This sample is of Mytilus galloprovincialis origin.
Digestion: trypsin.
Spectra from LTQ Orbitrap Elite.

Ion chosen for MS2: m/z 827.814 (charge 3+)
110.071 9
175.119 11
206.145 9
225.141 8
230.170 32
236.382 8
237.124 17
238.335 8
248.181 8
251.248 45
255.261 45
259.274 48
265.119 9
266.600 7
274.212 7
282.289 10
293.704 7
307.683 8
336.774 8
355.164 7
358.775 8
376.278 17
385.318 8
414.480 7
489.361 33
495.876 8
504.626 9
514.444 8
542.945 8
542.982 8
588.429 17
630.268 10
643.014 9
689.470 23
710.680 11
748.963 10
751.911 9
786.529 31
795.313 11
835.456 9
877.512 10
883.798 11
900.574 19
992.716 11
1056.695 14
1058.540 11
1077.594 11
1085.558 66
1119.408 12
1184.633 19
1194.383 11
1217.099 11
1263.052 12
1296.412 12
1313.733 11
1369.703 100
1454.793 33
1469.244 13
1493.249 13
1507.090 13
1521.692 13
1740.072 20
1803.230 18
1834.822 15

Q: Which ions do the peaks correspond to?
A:
ion	m/z
y1	376.278
y2	489.361
y3	588.429
y4	689.470
y5	786.529
y6	900.574
y14(2+)	877.512
b2	265.119
b9	1085.558
b10	1184.633
b12	1369.703
a2	237.124
intact tag	230.170

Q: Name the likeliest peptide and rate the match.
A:
#1 TYIPRPEVEVQGIVNPTVLK(+229.16) (99%)

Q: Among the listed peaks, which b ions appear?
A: b2, b9, b10 and b12.

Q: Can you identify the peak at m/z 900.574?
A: m/z 900.574, ion y6, the last 6 residues (NPTVLK), charge 1+.

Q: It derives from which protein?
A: Major vault protein (MGAL_10B012467, A0A8B6H617), residues 19 to 38.